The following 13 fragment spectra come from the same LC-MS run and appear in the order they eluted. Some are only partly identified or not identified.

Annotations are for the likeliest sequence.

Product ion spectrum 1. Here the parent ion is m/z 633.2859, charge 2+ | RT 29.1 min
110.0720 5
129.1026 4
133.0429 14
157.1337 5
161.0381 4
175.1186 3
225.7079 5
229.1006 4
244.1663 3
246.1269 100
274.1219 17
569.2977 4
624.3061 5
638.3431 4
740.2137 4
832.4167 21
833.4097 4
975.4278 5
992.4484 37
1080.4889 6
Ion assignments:
175.1186  y1 +R
832.4167  y6
992.4484  y7 +C[Carbamidomethyl]
274.1219  b2 +C[Carbamidomethyl]I
975.4278  y7-NH3
133.0429  a1
246.1269  a2
110.0720  immonium H
Putative peptide: C[Carbamidomethyl]IC[Carbamidomethyl]YSRNHR (prob. 60%); alternatively C[Carbamidomethyl]IC[Carbamidomethyl]GGDQNTIK (prob. 15%)

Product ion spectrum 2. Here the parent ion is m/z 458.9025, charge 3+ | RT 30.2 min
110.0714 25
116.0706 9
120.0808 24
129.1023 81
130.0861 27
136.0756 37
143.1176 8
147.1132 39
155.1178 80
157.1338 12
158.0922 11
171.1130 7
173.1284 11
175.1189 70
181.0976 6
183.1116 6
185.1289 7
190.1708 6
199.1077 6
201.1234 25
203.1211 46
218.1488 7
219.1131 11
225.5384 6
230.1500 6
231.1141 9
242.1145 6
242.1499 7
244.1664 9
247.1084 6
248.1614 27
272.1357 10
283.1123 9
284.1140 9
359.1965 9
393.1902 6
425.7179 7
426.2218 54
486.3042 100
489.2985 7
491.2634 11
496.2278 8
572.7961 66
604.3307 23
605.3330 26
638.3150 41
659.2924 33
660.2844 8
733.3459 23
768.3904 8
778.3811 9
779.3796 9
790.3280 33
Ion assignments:
175.1189  y1 +R
486.3042  y4 +PTL
491.2634  y8²⁺
572.7961  y9²⁺ +Y
638.3150  y10²⁺ +M
231.1141  b2 +VM
158.0922  y1-NH3
203.1211  a2
496.2278  int. SHRD
110.0714  immonium H
136.0756  immonium Y
Putative peptide: VMYSHRDPTLR (prob. 90%)
Formula: C59H95N19O17S; Matched intensity: 37%; Cleavages seen: 5 of 10; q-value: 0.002; Protein: Polyadenylate-binding protein (LOC101261596, A0A3Q7JBV0); Order taken from the database: S4-D7, P8-L10

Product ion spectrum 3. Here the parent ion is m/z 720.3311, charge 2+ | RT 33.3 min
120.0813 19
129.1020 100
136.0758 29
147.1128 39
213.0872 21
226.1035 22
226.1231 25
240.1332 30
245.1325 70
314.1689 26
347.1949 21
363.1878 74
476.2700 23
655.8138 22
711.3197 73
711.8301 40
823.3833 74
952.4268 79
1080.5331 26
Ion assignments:
147.1128  y1 +K
347.1949  y3 +AE
823.3833  y7
952.4268  y8 +E
1080.5331  y9 +K
655.8138  y11²⁺ +TE
129.1020  y1-H2O
213.0872  b2-H2O
711.3197  precursor-H2O²⁺
711.8301  precursor-NH3²⁺
120.0813  immonium F
Putative peptide: ETEKEAFEEAEK (prob. 99%)
Formula: C61H94N14O26; Matched intensity: 63%; Cleavages seen: 6 of 11; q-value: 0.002; Order taken from the database: T2-E3, A6-E9, A10-E11

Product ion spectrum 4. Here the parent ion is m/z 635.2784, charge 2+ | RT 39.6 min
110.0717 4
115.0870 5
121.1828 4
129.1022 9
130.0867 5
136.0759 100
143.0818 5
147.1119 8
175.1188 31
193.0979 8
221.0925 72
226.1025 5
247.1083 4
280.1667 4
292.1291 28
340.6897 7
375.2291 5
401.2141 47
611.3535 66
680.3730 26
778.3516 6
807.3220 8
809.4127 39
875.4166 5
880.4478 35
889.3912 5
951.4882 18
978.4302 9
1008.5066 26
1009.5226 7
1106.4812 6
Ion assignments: -
Putative peptide: no reliable match

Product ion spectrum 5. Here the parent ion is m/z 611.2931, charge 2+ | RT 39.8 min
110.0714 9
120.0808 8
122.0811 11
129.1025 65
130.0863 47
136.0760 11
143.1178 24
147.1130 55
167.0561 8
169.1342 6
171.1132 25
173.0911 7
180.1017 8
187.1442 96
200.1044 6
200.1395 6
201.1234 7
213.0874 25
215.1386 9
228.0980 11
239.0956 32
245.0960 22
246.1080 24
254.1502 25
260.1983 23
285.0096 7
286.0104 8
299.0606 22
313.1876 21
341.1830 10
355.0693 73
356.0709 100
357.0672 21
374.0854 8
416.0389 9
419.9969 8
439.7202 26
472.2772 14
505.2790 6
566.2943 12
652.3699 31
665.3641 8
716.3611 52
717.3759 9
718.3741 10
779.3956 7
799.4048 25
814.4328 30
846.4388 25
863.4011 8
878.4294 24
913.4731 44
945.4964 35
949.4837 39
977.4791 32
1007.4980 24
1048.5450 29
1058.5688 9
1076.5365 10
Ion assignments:
147.1130  y1 +K
260.1983  y2 +I
472.2772  y4 +PD
716.3611  y6 +PM[Oxidation]
863.4011  y7 +M[Oxidation]
246.1080  b3 +SGT
129.1025  y1-H2O
130.0863  y1-NH3
652.3699  y6-CH4SO
799.4048  y7-CH4SO
228.0980  b3-H2O
341.1830  b4-H2O
Putative peptide: SGTIM[Oxidation]PM[Oxidation]PDIK (prob. 75%)

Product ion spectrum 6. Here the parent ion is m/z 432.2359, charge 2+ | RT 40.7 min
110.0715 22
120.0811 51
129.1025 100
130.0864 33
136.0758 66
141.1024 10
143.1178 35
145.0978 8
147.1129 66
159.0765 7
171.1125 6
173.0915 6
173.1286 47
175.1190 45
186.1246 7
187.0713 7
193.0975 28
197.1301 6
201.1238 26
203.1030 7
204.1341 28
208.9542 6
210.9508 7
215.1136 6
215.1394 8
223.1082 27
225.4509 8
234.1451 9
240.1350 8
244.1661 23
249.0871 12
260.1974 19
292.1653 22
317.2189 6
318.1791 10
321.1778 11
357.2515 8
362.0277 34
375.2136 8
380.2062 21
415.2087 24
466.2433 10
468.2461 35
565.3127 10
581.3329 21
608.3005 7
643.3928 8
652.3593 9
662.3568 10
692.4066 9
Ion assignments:
147.1129  y1 +K
234.1451  y2 +S
321.1778  y3 +S
468.2461  y4 +F
581.3329  y5 +I
375.2136  y7²⁺ +PA
129.1025  y1-H2O
130.0864  y1-NH3
120.0811  immonium F
Putative peptide: NPAIFSSK (prob. 98%)
Formula: C39H62N10O12; Matched intensity: 33%; Cleavages seen: 6 of 7; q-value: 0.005; Protein: AB hydrolase-1 domain-containing protein (LOC101262038, A0A3Q7HZ99); Order taken from the database: P2-A3

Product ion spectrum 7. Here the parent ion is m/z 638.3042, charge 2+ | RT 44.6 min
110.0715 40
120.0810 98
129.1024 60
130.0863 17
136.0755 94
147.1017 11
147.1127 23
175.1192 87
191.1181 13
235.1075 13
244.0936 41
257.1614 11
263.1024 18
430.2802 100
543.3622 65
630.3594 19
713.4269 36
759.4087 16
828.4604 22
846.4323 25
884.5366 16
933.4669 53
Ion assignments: -
Putative peptide: no peptide assigned

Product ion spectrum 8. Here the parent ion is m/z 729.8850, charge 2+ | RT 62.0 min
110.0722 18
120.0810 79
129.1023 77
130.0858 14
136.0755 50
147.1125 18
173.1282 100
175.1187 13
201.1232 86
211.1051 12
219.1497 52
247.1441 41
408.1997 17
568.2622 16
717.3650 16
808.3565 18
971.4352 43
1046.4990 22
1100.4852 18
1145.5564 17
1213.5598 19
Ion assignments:
147.1125  y1 +K
717.3650  y5
1046.4990  y8 +SNQ
1145.5564  y9 +V
201.1232  b2 +TV
129.1023  y1-H2O
130.0858  y1-NH3
173.1282  a2
120.0810  immonium F
136.0755  immonium Y
Putative peptide: TVIVSNQPYFYK (prob. 90%)
Formula: C70H103N15O19; Matched intensity: 64%; Cleavages seen: 5 of 11; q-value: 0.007; Protein: Cytidyltransferase-like domain-containing protein (LOC101244484, A0A3Q7GD83); Order taken from the database: T1-V2, S5-Q7, P8-Y11

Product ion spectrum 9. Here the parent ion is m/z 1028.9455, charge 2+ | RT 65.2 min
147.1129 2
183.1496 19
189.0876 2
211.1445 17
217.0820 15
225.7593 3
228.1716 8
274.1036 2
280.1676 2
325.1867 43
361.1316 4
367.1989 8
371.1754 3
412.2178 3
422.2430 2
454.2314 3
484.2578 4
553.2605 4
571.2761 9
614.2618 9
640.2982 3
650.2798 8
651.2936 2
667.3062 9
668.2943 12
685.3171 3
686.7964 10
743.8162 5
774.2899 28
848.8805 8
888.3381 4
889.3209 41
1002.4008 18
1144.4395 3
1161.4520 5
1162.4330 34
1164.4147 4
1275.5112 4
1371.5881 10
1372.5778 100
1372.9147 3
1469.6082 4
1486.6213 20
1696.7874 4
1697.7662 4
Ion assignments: -
Putative peptide: unidentified

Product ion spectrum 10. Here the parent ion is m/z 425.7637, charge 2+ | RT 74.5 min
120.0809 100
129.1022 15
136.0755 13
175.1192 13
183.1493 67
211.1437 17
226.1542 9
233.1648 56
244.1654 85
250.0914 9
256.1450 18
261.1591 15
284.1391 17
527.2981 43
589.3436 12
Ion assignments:
244.1654  y2 +PK
527.2981  y4 +PW
211.1437  b2 +LP
129.1022  y1-H2O
226.1542  y2-H2O
589.3436  b5-H2O
183.1493  a2
256.1450  int. PW-CO
284.1391  int. PW
Putative peptide: LPLPWPK (prob. 75%)

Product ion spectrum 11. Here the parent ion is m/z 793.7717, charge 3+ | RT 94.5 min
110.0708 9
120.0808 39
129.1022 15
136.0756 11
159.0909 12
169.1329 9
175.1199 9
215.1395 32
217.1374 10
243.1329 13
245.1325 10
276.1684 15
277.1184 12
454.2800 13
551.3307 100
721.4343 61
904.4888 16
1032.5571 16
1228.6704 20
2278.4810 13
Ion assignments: -
Putative peptide: unidentified

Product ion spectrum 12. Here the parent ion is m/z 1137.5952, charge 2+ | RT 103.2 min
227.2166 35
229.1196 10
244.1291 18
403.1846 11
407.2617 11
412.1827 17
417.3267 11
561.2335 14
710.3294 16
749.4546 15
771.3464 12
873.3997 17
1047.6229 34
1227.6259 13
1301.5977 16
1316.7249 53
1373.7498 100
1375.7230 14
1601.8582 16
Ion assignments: -
Putative peptide: unidentified

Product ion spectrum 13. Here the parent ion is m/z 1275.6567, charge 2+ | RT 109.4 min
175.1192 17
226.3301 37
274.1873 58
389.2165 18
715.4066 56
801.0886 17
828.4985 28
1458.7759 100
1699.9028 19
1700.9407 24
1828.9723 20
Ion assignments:
175.1192  y1 +R
274.1873  y2 +V
389.2165  y3 +D
715.4066  y7
828.4985  y8 +I
1458.7759  y14
1699.9028  y17 +GAL
Putative peptide: ITDEYTGAGALGSVC[Carbamidomethyl]QVIGAVVDVR (prob. 90%)
Formula: C109H180N30O38S; Matched intensity: 75%; Cleavages seen: 7 of 24; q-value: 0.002; Protein: ATP synthase subunit beta (LOC101264167, A0A3Q7FAC9); Order taken from the database: I1-A8, G9-L11, G12-V17, G19-V22

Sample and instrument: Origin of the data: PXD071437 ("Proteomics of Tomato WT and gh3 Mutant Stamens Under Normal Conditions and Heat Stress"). organism=Solanum lycopersicum. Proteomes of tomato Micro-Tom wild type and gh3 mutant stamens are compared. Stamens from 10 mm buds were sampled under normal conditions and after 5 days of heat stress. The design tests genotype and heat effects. Recorded for this sample: strain: Micro-Tom; material: stamens from 10 mm floral buds. Proteins were digested with trypsin. The instrument in this experiment was Q Exactive.